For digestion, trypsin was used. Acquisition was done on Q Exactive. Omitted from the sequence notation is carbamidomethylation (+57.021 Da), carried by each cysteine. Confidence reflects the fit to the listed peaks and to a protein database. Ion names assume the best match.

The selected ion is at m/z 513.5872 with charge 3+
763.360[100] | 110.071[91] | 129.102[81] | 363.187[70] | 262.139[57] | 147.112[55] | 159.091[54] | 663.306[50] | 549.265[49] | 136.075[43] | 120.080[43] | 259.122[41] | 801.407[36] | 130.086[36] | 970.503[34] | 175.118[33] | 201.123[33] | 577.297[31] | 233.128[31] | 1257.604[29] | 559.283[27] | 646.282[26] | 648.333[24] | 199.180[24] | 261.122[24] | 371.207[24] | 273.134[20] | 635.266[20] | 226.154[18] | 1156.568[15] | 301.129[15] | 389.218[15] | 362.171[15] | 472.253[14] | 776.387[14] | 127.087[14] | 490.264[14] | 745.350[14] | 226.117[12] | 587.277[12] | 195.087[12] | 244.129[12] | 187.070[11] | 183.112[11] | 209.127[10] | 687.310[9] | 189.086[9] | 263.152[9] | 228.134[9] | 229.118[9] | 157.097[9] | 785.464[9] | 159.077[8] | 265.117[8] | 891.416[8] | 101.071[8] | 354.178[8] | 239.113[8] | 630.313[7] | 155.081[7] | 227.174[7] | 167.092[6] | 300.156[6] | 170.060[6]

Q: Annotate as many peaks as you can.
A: y1 +K 147.112, y2 +D 262.139, y3 +T 363.187, y4 +W 549.265, y5 +N 663.306, y6 +L 776.387, y7 +D 891.416, b2 +KP 226.154, b3 +Y 389.218, b4 +T 490.264, b5 +S 577.297, b6 +A 648.333, b7 +D 763.360, y1-H2O 129.102, y1-NH3 130.086, y2-H2O 244.129, y5-NH3 646.282, b2-NH3 209.127, b3-H2O 371.207, b4-H2O 472.253, b5-H2O 559.283, b7-H2O 745.350, internal SA 159.077, internal AD 187.070, internal TS 189.086, internal DL-CO 201.123, internal LN 228.134, internal DL 229.118, internal PY-CO 233.128, internal PY 261.122, internal YT 265.117, internal NW-CO 273.134, internal ADL 300.156, internal NW 301.129, internal PYT 362.171, internal PYTSAD 635.266, immonium Y 136.075, immonium W 159.091

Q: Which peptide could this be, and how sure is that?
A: KPYTSADLNWTDK
Posterior probability: 99%

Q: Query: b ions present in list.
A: b2, b3, b4, b5, b6 and b7.

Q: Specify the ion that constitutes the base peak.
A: At m/z 763.360: b7, corresponding to the first 7 residues (KPYTSAD), charge 1+.

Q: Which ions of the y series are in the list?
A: y1, y2, y3, y4, y5, y6 and y7.